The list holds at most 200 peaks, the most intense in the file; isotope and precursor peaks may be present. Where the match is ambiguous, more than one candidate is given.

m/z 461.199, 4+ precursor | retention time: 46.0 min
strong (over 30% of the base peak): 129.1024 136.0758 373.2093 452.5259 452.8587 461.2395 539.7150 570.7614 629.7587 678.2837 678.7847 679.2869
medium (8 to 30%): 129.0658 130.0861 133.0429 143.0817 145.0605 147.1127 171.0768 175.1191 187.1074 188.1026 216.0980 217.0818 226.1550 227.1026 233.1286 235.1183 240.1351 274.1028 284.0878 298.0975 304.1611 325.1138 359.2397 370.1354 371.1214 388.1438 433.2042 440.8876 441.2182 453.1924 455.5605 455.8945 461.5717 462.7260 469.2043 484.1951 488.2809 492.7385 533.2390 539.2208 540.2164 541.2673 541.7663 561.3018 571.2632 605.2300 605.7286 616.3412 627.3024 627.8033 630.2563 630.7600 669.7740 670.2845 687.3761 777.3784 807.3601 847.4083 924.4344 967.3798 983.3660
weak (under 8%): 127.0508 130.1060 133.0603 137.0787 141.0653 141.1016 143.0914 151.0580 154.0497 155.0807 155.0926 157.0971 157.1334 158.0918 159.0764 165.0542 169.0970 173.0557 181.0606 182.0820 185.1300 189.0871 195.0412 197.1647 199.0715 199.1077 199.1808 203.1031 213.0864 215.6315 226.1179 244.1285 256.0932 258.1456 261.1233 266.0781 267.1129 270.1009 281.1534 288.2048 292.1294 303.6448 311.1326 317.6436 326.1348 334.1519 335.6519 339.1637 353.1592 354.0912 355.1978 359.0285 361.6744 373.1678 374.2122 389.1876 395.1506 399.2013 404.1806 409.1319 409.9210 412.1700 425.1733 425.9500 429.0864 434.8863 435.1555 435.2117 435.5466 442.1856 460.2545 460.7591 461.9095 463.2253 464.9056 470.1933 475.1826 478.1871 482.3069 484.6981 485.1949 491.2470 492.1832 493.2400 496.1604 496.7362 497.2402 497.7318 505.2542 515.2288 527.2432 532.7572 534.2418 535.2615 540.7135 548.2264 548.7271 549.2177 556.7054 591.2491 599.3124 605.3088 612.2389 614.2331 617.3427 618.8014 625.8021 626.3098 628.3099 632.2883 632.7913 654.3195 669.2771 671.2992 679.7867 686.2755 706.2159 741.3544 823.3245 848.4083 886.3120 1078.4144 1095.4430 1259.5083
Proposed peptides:
1. NTGDVPYQC[Carbamidomethyl]HHC[Carbamidomethyl]PEK (99%)
Matched intensity: 54%; Bonds covered: 11 of 14; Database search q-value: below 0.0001; Residues the ladder does not order: N1-T2, G3-D4, P13-E14
Interpreted peaks:
147.11 y1
373.21 y3
187.11 y3^2
533.24 y4
335.65 y5^2
807.36 y6
404.18 y6^2
967.38 y7
484.20 y7^2
1095.44 y8
548.23 y8^2
629.76 y9^2
678.28 y10^2
452.53 y10^3
216.10 b2
388.14 b4
129.10 y1-H2O
130.09 y1-NH3
258.15 y2-H2O
355.20 y3-H2O
515.23 y4-H2O
1078.41 y8-NH3
539.22 y8-H2O^2
539.72 y8-NH3^2
669.28 y10-H2O^2
669.77 y10-NH3^2
199.07 b2-NH3
256.09 b3-NH3
370.14 b4-H2O
371.12 b4-NH3
469.20 b5-H2O
470.19 b5-NH3
188.10 a2
141.07 int. TG-H2O
145.06 int. GD-CO
159.08 int. TG
173.06 int. GD
199.11 int. PE-CO
227.10 int. PE
233.13 int. PY-CO
261.12 int. PY
270.10 int. C[Carbamidomethyl]H-CO
274.10 int. TGD
292.13 int. YQ
298.10 int. C[Carbamidomethyl]H
395.15 int. HC[Carbamidomethyl]P
435.16 int. C[Carbamidomethyl]HH
686.28 int. PYQC[Carbamidomethyl]H
823.32 int. PYQC[Carbamidomethyl]HH
133.04 imm(C(cam))
136.08 imm(Y)
130.11 y1-H2O isotope
137.08 imm(Y) isotope
374.21 y3 isotope
452.86 y10^3 isotope
453.19 y10^3 2nd isotope
484.70 y7^2 isotope
485.19 y7^2 2nd isotope
534.24 y4 isotope
540.22 y8-NH3^2 isotope
540.71 y8-NH3^2 2nd isotope
548.73 y8^2 isotope
630.26 y9^2 isotope
630.76 y9^2 2nd isotope
678.78 y10^2 isotope
679.29 y10^2 2nd isotope
679.79 y10^2 3rd isotope

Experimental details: The biological material was derived from Nematostella vectensis. Digestion protease: trypsin. MS instrument: Q Exactive | fragmentation: HCD.